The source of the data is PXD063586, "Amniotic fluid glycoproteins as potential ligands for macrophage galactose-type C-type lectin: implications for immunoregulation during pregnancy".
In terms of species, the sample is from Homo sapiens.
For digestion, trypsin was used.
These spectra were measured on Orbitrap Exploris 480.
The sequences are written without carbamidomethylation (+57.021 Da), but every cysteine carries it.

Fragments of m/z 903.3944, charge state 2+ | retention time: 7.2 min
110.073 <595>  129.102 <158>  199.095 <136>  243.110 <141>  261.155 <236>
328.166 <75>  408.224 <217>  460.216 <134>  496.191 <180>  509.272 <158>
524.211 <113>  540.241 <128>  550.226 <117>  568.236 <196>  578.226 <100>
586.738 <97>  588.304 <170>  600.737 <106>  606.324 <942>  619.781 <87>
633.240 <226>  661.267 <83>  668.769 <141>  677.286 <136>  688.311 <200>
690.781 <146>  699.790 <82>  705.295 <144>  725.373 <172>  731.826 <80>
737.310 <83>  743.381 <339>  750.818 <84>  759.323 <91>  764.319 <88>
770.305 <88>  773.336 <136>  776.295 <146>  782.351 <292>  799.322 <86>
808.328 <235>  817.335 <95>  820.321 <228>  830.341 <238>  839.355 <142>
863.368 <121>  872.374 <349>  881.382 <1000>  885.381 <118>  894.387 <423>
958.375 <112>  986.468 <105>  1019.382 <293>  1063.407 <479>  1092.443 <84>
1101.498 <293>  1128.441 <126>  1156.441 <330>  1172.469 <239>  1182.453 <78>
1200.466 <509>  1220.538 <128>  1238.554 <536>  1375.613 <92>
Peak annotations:
261.155 y2 +NK
408.224 y3 +F
509.272 y4 +T
606.324 y5 +P
743.381 y6 +H
986.468 y8 +QD
1101.498 y9 +D
1238.554 y10 +H
619.781 y10 2+
1375.613 y11 +H
688.311 y11 2+
731.826 y12 2+ +S
782.351 y13 2+ +T
568.236 b5
705.295 b6 +H
820.321 b7 +D
1063.407 b9 +QD
1200.466 b10 +H
600.737 b10 2+
699.790 b12 2+ +PT
830.341 b14 2+ +FN
129.102 y1-H2O
725.373 y6-H2O
1220.538 y10-H2O
550.226 b5-H2O
1182.453 b10-H2O
690.781 b12-H2O 2+
764.319 b13-H2O 2+
540.241 a5
1172.469 a10
894.387 p-H2O 2+
460.216 internal PTFN
110.073 imm(H)
Call: (+26.02)-TDTSHHDQDHPTFNK (0.90)
Modified residues: an acetaldehyde adduct on the N-terminus; Calculated monoisotopic mass: 1804.7765 Da; Error: -1.2 ppm; Explained intensity: 60%; Bond coverage: 12 of 14; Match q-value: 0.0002; Protein: Alpha-1-antitrypsin (SERPINA1, P01009); Position in protein: 35-49; Species: Homo sapiens; Residues whose order the peaks leave open: T1-D2, Q8-D9